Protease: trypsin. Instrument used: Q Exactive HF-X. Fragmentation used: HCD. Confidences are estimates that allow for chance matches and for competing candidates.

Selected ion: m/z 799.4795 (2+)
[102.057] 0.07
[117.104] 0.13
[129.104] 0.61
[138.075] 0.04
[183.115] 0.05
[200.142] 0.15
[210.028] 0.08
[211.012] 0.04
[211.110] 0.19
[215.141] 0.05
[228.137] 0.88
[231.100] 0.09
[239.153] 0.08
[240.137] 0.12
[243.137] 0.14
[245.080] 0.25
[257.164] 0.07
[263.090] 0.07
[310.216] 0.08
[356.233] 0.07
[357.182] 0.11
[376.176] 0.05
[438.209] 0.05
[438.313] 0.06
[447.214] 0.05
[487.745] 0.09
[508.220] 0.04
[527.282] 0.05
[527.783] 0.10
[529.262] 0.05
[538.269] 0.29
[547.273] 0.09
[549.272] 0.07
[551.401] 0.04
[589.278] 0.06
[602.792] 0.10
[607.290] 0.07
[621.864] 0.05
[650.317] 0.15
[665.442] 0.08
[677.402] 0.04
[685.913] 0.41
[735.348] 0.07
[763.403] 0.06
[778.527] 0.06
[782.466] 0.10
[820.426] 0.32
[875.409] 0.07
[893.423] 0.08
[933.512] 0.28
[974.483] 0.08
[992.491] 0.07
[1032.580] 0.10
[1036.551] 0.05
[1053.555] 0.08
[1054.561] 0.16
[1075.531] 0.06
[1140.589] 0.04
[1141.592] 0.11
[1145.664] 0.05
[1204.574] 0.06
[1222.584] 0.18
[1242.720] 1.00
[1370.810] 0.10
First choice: VQKPLVIGITGGSGSGK
Assignment confidence: high
Competing matches: none
Elemental formula: C70H124N20O22
Calculated monoisotopic mass: 1596.9199 Da
Cleavages seen: 9 of 16
Observed mass: 1596.944 Da
Stretches of unproven order: V1-Q2, G11-K17
Fragment matches: y7 = 549.27, y8 = 650.32, y9 = 763.40, y10 = 820.43, y11 = 933.51, y12 = 1032.58, y13 = 1145.66, y14 = 1242.72, y14^2 = 621.86, y15 = 1370.81, y15^2 = 685.91, b2 = 228.14, b3 = 356.23, b6 = 665.44, b7 = 778.53, y1-H2O = 129.10, y15-NH3^2 = 677.40, b2-NH3 = 211.11, a2 = 200.14, int(IT) = 215.14, int(QK) = 257.16, int(PLV) = 310.22, int(KPLV) = 438.31